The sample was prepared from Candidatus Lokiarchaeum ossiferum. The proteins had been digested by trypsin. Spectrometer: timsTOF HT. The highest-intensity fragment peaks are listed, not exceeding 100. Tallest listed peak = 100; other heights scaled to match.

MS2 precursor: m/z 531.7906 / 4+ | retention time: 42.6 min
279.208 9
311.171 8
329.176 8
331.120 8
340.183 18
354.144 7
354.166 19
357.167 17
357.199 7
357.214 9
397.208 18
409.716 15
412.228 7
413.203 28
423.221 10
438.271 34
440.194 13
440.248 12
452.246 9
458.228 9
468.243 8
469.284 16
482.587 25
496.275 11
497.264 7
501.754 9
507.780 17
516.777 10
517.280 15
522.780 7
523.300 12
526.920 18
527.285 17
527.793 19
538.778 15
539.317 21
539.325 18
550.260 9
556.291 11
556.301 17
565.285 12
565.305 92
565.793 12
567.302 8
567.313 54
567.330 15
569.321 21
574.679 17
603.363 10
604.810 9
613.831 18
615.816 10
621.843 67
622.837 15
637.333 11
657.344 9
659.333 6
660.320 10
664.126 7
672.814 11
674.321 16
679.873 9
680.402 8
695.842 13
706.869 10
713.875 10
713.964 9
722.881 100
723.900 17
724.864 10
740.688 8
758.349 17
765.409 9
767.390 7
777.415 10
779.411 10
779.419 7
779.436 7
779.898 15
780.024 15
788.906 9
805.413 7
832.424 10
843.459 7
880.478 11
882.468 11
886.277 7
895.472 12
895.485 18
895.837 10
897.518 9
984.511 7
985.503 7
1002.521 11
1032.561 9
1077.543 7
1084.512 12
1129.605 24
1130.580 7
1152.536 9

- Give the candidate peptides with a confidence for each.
  PLEVGAISDIPHTQDIYKK
Estimated probability: 0.99
Could also be: none

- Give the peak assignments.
  340.183 (b3), 413.203 (internal SDIP), 438.271 (y3), 458.228 (internal TQDI), 496.275 (b5), 507.780 (y8-H2O 2+), 516.777 (y8 2+), 527.285 (precursor-H2O 4+), 539.317 (a6), 556.301 (y9-H2O 2+), 565.305 (y9 2+), 567.313 (b6), 621.843 (y10 2+), 680.402 (b7), 713.875 (y12-H2O 2+), 722.881 (y12 2+), 777.415 (y6-NH3), 779.419 (y13 2+), 843.459 (y15 2+), 882.468 (b9), 895.485 (y7), 1032.561 (y8), 1129.605 (y9)

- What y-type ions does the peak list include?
  y3, y7, y8, y9, y10, y12, y13 and y15.

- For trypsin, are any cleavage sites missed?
  1; cleavage was missed after K18.

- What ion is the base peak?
  Assignment for m/z 722.881: y12 2+, i.e. the last 12 residues (SDIPHTQDIYKK), charge 2+.